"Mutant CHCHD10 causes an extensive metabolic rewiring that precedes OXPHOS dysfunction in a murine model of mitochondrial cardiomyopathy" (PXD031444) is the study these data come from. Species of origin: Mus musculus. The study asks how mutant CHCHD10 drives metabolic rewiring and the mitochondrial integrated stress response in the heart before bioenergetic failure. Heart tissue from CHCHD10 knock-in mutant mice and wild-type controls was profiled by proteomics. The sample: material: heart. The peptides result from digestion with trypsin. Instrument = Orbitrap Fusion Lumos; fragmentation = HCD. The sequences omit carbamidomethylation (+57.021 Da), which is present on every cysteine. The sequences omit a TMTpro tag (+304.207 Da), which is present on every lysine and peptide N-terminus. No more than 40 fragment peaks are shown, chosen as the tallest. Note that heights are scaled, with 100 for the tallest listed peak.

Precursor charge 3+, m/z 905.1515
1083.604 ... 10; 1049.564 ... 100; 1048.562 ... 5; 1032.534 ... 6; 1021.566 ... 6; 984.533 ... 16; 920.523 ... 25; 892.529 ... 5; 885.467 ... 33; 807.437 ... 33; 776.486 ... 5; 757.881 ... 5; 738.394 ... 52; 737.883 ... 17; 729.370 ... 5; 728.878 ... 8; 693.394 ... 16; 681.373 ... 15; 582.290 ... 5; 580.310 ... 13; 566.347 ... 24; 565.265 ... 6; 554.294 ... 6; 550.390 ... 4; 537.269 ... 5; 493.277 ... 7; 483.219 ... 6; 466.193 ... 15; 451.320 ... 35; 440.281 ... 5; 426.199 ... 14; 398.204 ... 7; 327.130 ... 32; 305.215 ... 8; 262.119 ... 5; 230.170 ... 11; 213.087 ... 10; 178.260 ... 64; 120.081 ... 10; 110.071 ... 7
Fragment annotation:
* 451.320 = y1+ +K
* 566.347 = y2+ +D
* 681.373 = y3+ +N[+0.9840]
* 738.394 = y4+ +G
* 885.467 = y5+ +F
* 984.533 = y6+ +V
* 1083.604 = y7+ +V
* 493.277 = b2+ +GM
* 580.310 = b3+ +S
* 693.394 = b4+ +L
* 807.437 = b5+ +N
* 920.523 = b6+ +L
* 1049.564 = b7+ +E
* 1032.534 = b7-NH3+
* 892.529 = a6+
* 1021.566 = a7+
* 213.087 = int. PD
* 327.130 = int. PDN
* 426.199 = int. PDNV
* 483.219 = int. PDNVG
* 582.290 = int. PDNVGV
* 120.081 = imm(F)
* 305.215 = cleaved tag
Likeliest peptide: GMSLNLEPDNVGVVVFGN[+0.9840]DK
Confidence: secure
Runners-up: none close
Molecular formula: C107[13C]14H195N25[15N]4O38S
Theoretical neutral mass: 2712.4290 Da
Precursor mass error: +1.4 ppm
Bond coverage: 13 of 19
Protein match: ATP synthase F(1) complex subunit alpha, mitochondrial (Atp5f1a, Q03265)
Protein positions: 104-123
Species: Mus musculus
Precursor neutral mass: 2712.433 Da
Residues the ladder does not order: G1-M2, P8-V13